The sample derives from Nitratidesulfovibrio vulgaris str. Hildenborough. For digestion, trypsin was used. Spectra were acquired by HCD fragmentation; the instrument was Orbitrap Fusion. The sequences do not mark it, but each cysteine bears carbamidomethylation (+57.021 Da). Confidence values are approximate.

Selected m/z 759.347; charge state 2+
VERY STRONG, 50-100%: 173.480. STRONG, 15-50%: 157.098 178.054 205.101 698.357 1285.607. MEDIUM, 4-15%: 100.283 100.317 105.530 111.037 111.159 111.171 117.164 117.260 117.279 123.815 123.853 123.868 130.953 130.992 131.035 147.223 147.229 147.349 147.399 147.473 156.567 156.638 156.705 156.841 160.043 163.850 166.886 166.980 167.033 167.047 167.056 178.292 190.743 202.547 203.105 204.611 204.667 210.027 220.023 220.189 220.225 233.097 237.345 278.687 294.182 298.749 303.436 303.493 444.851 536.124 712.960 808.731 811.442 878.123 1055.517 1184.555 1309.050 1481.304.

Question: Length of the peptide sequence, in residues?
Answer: Peptide length = 13 residues.

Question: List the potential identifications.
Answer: TMTEDEISSMVFK (high, 99%)

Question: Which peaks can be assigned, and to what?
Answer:
294.182	y2
698.357	y6
811.442	y7
1055.517	y9
1184.555	y10
1285.607	y11
233.097	b2
205.101	a2

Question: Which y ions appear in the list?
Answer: y2, y6, y7, y9, y10 and y11.